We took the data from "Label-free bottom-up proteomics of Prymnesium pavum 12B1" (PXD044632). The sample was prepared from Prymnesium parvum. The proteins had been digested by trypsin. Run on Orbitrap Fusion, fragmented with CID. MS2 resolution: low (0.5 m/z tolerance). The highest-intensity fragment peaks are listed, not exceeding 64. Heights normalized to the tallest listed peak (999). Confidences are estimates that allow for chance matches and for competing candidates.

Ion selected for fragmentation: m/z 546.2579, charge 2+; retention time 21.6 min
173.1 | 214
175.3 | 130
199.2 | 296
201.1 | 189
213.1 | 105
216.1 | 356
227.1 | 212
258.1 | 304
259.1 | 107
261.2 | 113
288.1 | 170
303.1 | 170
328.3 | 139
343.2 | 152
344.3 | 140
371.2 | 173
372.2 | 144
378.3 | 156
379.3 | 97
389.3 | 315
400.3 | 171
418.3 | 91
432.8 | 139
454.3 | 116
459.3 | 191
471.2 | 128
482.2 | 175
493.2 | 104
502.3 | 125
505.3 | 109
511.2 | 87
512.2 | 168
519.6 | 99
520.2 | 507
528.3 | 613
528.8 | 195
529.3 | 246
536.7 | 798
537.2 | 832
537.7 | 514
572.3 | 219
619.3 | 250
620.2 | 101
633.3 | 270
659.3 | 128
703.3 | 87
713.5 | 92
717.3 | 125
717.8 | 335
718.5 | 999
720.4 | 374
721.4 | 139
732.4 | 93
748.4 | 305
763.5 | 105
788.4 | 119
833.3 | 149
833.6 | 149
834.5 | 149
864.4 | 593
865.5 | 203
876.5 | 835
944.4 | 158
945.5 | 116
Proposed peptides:
#1 SQQDIMQNK (confidence 0.99)
Molecular formula: C43H74N14O17S
Theoretical neutral mass: 1090.5077 Da
Error: -5.9 ppm
Matched intensity: 30%
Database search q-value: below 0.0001
Taxon: Prymnesium parvum
Precursor neutral mass: 1090.501 Da
Peaks accounted for: 261.2 = y(2), 389.3 = y(3), 520.2 = y(4), 633.3 = y(5), 748.4 = y(6), 876.5 = y(7), 216.1 = b(2), 459.3 = b(4), 572.3 = b(5), 703.3 = b(6), 371.2 = y(3)-H2O, 199.2 = b(2)-NH3, 537.2 = parent-H2O^2